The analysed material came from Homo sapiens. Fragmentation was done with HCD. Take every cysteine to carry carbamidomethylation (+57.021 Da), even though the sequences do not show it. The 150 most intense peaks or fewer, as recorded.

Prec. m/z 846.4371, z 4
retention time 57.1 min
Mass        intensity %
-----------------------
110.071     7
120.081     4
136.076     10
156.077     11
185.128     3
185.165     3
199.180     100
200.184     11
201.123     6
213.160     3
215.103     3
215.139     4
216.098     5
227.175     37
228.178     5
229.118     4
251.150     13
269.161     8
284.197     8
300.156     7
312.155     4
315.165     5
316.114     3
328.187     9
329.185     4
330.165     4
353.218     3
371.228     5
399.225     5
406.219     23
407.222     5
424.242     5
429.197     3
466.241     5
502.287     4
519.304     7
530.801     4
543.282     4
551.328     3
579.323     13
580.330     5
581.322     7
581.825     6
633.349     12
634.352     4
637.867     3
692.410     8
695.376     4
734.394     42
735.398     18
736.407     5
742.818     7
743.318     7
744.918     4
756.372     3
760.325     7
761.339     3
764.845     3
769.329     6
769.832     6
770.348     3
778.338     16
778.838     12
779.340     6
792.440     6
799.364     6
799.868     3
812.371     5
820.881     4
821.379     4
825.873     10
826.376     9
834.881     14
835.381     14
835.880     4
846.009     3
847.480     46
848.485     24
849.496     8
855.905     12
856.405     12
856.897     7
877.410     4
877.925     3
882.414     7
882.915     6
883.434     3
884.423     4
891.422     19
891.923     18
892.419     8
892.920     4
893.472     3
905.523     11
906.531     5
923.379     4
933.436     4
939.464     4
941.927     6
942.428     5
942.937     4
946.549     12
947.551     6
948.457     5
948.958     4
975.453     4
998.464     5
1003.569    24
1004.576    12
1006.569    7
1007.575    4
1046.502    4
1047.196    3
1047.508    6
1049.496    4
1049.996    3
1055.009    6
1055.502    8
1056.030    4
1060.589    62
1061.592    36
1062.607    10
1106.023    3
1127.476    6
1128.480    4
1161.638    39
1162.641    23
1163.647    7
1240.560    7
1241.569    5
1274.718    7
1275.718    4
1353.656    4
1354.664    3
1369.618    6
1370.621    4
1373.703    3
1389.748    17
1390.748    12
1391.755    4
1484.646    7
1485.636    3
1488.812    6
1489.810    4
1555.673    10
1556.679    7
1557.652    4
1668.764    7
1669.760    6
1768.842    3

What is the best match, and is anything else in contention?
LLGSYSDLHYGFLEDALVDLTGGVITNIHLH
Probability: 0.99
Could also be: none found

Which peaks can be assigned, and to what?
110.071: imm(H)
120.081: imm(F)
136.076: y3^3
156.077: y1
185.128: internal AL
185.165: internal LV-CO
199.180: a2
200.184: a2 iso1
201.123: internal DL-CO
213.160: internal LV
215.103: internal VD
215.139: internal LT
216.098: internal TN
227.175: b2
228.178: b2 iso1
229.118: internal DL
251.150: y2-H2O
269.161: y2
284.197: b3
300.156: internal DAL
312.155: internal DLT-H2O
315.165: internal TGGV
316.114: internal EDA
328.187: internal LVD
330.165: internal DLT
353.218: b4-H2O
371.228: b4
399.225: internal DALV
406.219: y3
407.222: y3 iso1
424.242: y7^2
429.197: internal LEDA
466.241: internal TNIH
502.287: y9^2
519.304: y4
530.801: y10^2
581.322: y11^2
581.825: y11^2 iso1
633.349: y5
634.352: y5 iso1
637.867: y12^2
695.376: y13^2
734.394: y6
735.398: y6 iso1
736.407: y6 iso2
744.918: y14^2
855.905: b15^2
856.405: b15^2 iso1
882.414: b16-H2O^2
882.915: b16-H2O^2 iso1
891.422: b16^2
891.923: b16^2 iso1
892.419: b16^2 iso2
892.920: b16^2 iso3
946.549: y8
947.551: y8 iso1
1003.569: y9
1004.576: y9 iso1
1055.009: b19^2
1055.502: b19^2 iso1
1060.589: y10
1061.592: y10 iso1
1161.638: y11
1162.641: y11 iso1
1163.647: y11 iso2
1274.718: y12
1275.718: y12 iso1
1353.656: b12
1354.664: b12 iso1
1389.748: y13
1390.748: y13 iso1
1391.755: y13 iso2
1488.812: y14
1489.810: y14 iso1

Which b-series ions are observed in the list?
b2, b3, b4, b12, b15, b16 and b19.

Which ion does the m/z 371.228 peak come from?
That peak, m/z 371.228, is b4: the first 4 residues (LLGS), charge 1+.

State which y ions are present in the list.
y1, y2, y3, y4, y5, y6, y7, y8, y9, y10, y11, y12, y13 and y14.

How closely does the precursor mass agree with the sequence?
The computed m/z is 846.4384; the error is therefore -1.5 ppm.